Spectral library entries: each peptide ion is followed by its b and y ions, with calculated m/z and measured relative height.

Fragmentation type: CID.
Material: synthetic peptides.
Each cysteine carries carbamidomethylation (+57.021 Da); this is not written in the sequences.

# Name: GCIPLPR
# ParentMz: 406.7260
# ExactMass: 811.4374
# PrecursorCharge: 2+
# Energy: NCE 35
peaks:
  482.309 (rel. 1.00) y4
  331.143 (rel. 0.58) b3
  378.215 (rel. 0.17) y6^2+
  218.059 (rel. 0.17) b2
  595.393 (rel. 0.13) y5
  272.172 (rel. 0.02) y2
  541.280 (rel. 0.02) b5
  298.200 (rel. 0.02) y5^2+
  385.256 (rel. 0.01) y3
  428.196 (rel. 0.01) b4
  241.658 (rel. 0.01) y4^2+
  638.333 (rel. 0.01) b6
  175.119 (rel. 0.01) y1
  755.423 (rel. 0.01) y6

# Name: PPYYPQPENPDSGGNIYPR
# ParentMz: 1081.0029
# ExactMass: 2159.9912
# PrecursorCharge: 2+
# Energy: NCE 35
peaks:
  863.437 (rel. 1.00) y8
  1640.766 (rel. 0.99) y15
  1415.655 (rel. 0.86) y13
  1298.569 (rel. 0.46) b11
  521.239 (rel. 0.29) b4
  1189.560 (rel. 0.23) y11
  746.351 (rel. 0.21) b6
  820.887 (rel. 0.19) y15^2+
  972.446 (rel. 0.12) b8
  1032.477 (rel. 0.12) y18^2+
  902.418 (rel. 0.12) y16^2+
  1803.830 (rel. 0.09) y16
  358.176 (rel. 0.06) b3
  708.331 (rel. 0.05) y13^2+
  776.405 (rel. 0.05) y7
  1889.834 (rel. 0.04) b17
  1726.771 (rel. 0.04) b16
  983.950 (rel. 0.04) y17^2+
  1966.893 (rel. 0.04) y17
  719.383 (rel. 0.04) y6
  435.235 (rel. 0.04) y3
  1086.489 (rel. 0.03) b9
  1318.602 (rel. 0.03) y12
  618.292 (rel. 0.03) b5
  1543.714 (rel. 0.03) y14
  978.464 (rel. 0.03) y9
  548.319 (rel. 0.02) y4
  1613.687 (rel. 0.01) b15
  662.362 (rel. 0.01) y5
  1075.517 (rel. 0.01) y10
  538.262 (rel. 0.01) y10^2+
  1385.601 (rel. 0.01) b12
  1183.542 (rel. 0.01) b10
  843.404 (rel. 0.01) b7
  1499.644 (rel. 0.01) b14
  595.283 (rel. 0.01) y11^2+
  1442.622 (rel. 0.01) b13
  1986.887 (rel. 0.01) b18
  659.805 (rel. 0.01) y12^2+

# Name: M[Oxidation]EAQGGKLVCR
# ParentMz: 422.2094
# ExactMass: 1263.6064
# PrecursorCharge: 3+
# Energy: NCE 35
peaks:
  494.771 (rel. 1.00) y9^2+
  416.205 (rel. 0.92) b8^2+
  395.224 (rel. 0.60) y7^2+
  559.293 (rel. 0.50) y10^2+
  547.302 (rel. 0.31) y4
  459.253 (rel. 0.28) y8^2+
  366.713 (rel. 0.22) y6^2+
  335.150 (rel. 0.21) y2
  434.218 (rel. 0.20) y3
  277.085 (rel. 0.12) b2
  274.155 (rel. 0.09) y4^2+
  533.202 (rel. 0.08) b5
  348.122 (rel. 0.07) b3
  175.119 (rel. 0.06) y1
  338.202 (rel. 0.06) y5^2+
  359.663 (rel. 0.05) b7^2+
  476.181 (rel. 0.05) b4
  718.319 (rel. 0.04) b7
  590.224 (rel. 0.03) b6
  675.397 (rel. 0.02) y5
  217.613 (rel. 0.02) y3^2+
  732.419 (rel. 0.01) y6
  789.440 (rel. 0.01) y7
  168.078 (rel. 0.01) y2^2+
  831.403 (rel. 0.01) b8

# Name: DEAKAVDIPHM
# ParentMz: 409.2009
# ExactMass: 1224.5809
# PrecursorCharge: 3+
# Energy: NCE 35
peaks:
  384.170 (rel. 1.00) y3
  245.077 (rel. 0.50) b2
  612.281 (rel. 0.42) y5
  729.341 (rel. 0.41) b7
  497.254 (rel. 0.35) y4
  365.174 (rel. 0.18) b7^2+
  614.314 (rel. 0.12) b6
  421.716 (rel. 0.11) b8^2+
  307.661 (rel. 0.09) b6^2+
  711.349 (rel. 0.09) y6
  515.246 (rel. 0.08) b5
  538.772 (rel. 0.08) b10^2+
  782.387 (rel. 0.06) y7
  249.131 (rel. 0.05) y4^2+
  491.263 (rel. 0.05) y9^2+
  356.178 (rel. 0.05) y6^2+
  555.784 (rel. 0.05) y10^2+
  306.644 (rel. 0.04) y5^2+
  287.117 (rel. 0.04) y2
  192.589 (rel. 0.04) y3^2+
  316.114 (rel. 0.03) b3
  444.209 (rel. 0.03) b4
  470.243 (rel. 0.02) b9^2+
  150.058 (rel. 0.02) y1
  842.425 (rel. 0.01) b8
  258.127 (rel. 0.01) b5^2+
  222.608 (rel. 0.01) b4^2+
  144.062 (rel. 0.01) y2^2+
  939.478 (rel. 0.01) b9
  910.482 (rel. 0.01) y8

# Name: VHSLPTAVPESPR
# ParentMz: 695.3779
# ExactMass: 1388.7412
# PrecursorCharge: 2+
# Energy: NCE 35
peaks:
  953.505 (rel. 1.00) y9
  585.299 (rel. 0.49) y5
  1153.621 (rel. 0.39) y11
  805.457 (rel. 0.35) b8
  237.135 (rel. 0.19) b2
  1066.589 (rel. 0.15) y10
  437.251 (rel. 0.15) b4
  645.844 (rel. 0.10) y12^2+
  324.167 (rel. 0.10) b3
  684.367 (rel. 0.07) y6
  1031.552 (rel. 0.04) b10
  359.204 (rel. 0.04) y3
  706.388 (rel. 0.03) b7
  856.452 (rel. 0.03) y8
  755.405 (rel. 0.03) y7
  533.798 (rel. 0.02) y10^2+
  534.303 (rel. 0.02) b5
  635.351 (rel. 0.01) b6
  272.172 (rel. 0.01) y2
  1118.584 (rel. 0.01) b11
  477.256 (rel. 0.01) y9^2+
  516.280 (rel. 0.01) b10^2+
  488.246 (rel. 0.01) y4
  608.322 (rel. 0.01) b12^2+
  1215.637 (rel. 0.01) b12
  577.314 (rel. 0.01) y11^2+
  902.509 (rel. 0.01) b9
  451.758 (rel. 0.01) b9^2+
  318.179 (rel. 0.01) b6^2+
  1290.680 (rel. 0.01) y12
  428.730 (rel. 0.01) y8^2+
  378.206 (rel. 0.01) y7^2+
  403.232 (rel. 0.01) b8^2+
  353.698 (rel. 0.01) b7^2+

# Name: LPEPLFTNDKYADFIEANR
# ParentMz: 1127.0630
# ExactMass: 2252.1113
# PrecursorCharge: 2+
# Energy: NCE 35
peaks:
  749.394 (rel. 1.00) y6
  1226.616 (rel. 0.62) y10
  1098.521 (rel. 0.44) y9
  1504.732 (rel. 0.38) b13
  1556.734 (rel. 0.37) y13
  935.458 (rel. 0.34) y8
  1027.510 (rel. 0.34) b9
  1455.686 (rel. 0.22) y12
  864.421 (rel. 0.21) y7
  1703.802 (rel. 0.17) y14
  852.405 (rel. 0.16) y14^2+
  1341.643 (rel. 0.15) y11
  489.242 (rel. 0.14) y4
  360.199 (rel. 0.11) y3
  1155.604 (rel. 0.09) b10
  602.326 (rel. 0.09) y5
  1318.668 (rel. 0.09) b11
  697.392 (rel. 0.08) b6
  1389.705 (rel. 0.07) b12
  1913.939 (rel. 0.06) y16
  778.871 (rel. 0.06) y13^2+
  1764.884 (rel. 0.05) b15
  1893.927 (rel. 0.05) b16
  550.324 (rel. 0.05) b5
  798.440 (rel. 0.04) b7
  912.483 (rel. 0.04) b8
  1816.886 (rel. 0.03) y15
  437.239 (rel. 0.03) b4
  671.325 (rel. 0.03) y11^2+
  1651.800 (rel. 0.02) b14
  908.947 (rel. 0.02) y15^2+
  340.187 (rel. 0.02) b3
  728.347 (rel. 0.01) y12^2+
  613.812 (rel. 0.01) y10^2+
  882.946 (rel. 0.01) b15^2+
  695.356 (rel. 0.01) b12^2+
  1964.964 (rel. 0.01) b17
  947.467 (rel. 0.01) b16^2+
  578.306 (rel. 0.01) b10^2+

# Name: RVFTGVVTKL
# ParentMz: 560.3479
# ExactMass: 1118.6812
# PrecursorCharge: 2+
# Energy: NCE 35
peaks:
  494.801 (rel. 1.00) b9^2+
  759.451 (rel. 0.71) b7
  860.499 (rel. 0.61) b8
  504.293 (rel. 0.26) b4
  380.229 (rel. 0.26) b7^2+
  660.383 (rel. 0.22) b6
  988.594 (rel. 0.14) b9
  361.245 (rel. 0.10) y3
  260.197 (rel. 0.10) y2
  430.753 (rel. 0.08) b8^2+
  460.313 (rel. 0.05) y4
  403.245 (rel. 0.02) b3
  482.297 (rel. 0.01) y9^2+
  616.403 (rel. 0.01) y6
  359.229 (rel. 0.01) y7^2+
  963.587 (rel. 0.01) y9
  330.695 (rel. 0.01) b6^2+
  717.451 (rel. 0.01) y7
  864.519 (rel. 0.01) y8
  256.177 (rel. 0.01) b2
  432.763 (rel. 0.01) y8^2+
  281.161 (rel. 0.01) b5^2+
  280.194 (rel. 0.01) y5^2+
  561.314 (rel. 0.01) b5
  308.705 (rel. 0.01) y6^2+

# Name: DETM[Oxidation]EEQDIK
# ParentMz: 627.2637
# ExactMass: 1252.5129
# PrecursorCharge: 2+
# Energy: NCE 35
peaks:
  505.229 (rel. 1.00) y8^2+
  1107.415 (rel. 0.47) b9
  761.368 (rel. 0.33) y6
  1009.451 (rel. 0.31) y8
  908.403 (rel. 0.24) y7
  994.331 (rel. 0.18) b8
  503.282 (rel. 0.17) y4
  260.197 (rel. 0.15) y2
  375.224 (rel. 0.14) y3
  632.325 (rel. 0.11) y5
  751.245 (rel. 0.11) b6
  879.304 (rel. 0.10) b7
  245.077 (rel. 0.10) b2
  346.124 (rel. 0.06) b3
  493.160 (rel. 0.06) b4
  569.750 (rel. 0.03) y9^2+
  454.705 (rel. 0.02) y7^2+
  381.187 (rel. 0.01) y6^2+
  1138.493 (rel. 0.01) y9

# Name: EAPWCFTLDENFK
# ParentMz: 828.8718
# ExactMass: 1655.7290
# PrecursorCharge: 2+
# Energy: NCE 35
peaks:
  728.832 (rel. 1.00) y11^2+
  866.425 (rel. 0.10) y7
  1013.494 (rel. 0.08) y8
  652.294 (rel. 0.08) y5
  1173.525 (rel. 0.06) y9
  765.378 (rel. 0.05) y6
  537.267 (rel. 0.03) y4
  408.224 (rel. 0.02) y3
  791.318 (rel. 0.01) b6
  1005.450 (rel. 0.01) b8
  644.250 (rel. 0.01) b5
  764.350 (rel. 0.01) y12^2+
  1456.657 (rel. 0.01) y11
  1359.604 (rel. 0.01) y10
  1120.477 (rel. 0.01) b9
  484.219 (rel. 0.01) b4
  294.181 (rel. 0.01) y2
  892.366 (rel. 0.01) b7
  680.306 (rel. 0.01) y10^2+
  1249.519 (rel. 0.01) b10
  1510.631 (rel. 0.01) b12
  587.266 (rel. 0.01) y9^2+
  1363.562 (rel. 0.01) b11
  507.251 (rel. 0.01) y8^2+
  298.140 (rel. 0.01) b3
  383.193 (rel. 0.01) y6^2+

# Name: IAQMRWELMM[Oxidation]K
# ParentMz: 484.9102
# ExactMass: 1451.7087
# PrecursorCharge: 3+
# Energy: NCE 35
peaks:
  634.801 (rel. 1.00) y9^2+
  670.320 (rel. 0.51) y10^2+
  570.772 (rel. 0.22) y8^2+
  185.128 (rel. 0.12) b2
  458.229 (rel. 0.07) b7^2+
  538.273 (rel. 0.06) y4
  505.252 (rel. 0.04) y7^2+
  313.187 (rel. 0.04) b3
  425.189 (rel. 0.03) y3
  653.809 (rel. 0.02) b10^2+
  300.668 (rel. 0.02) b5^2+
  427.201 (rel. 0.02) y6^2+
  393.708 (rel. 0.02) b6^2+
  667.315 (rel. 0.02) y5
  444.228 (rel. 0.02) b4
  600.329 (rel. 0.02) b5
  853.395 (rel. 0.01) y6
  514.771 (rel. 0.01) b8^2+
  580.291 (rel. 0.01) b9^2+
  294.148 (rel. 0.01) y2
  269.640 (rel. 0.01) y4^2+
  915.451 (rel. 0.01) b7
  786.408 (rel. 0.01) b6
  147.113 (rel. 0.01) y1
  147.578 (rel. 0.01) y2^2+
  213.098 (rel. 0.01) y3^2+
  334.161 (rel. 0.01) y5^2+
  1028.535 (rel. 0.01) b8
  1159.575 (rel. 0.01) b9
  1140.536 (rel. 0.01) y8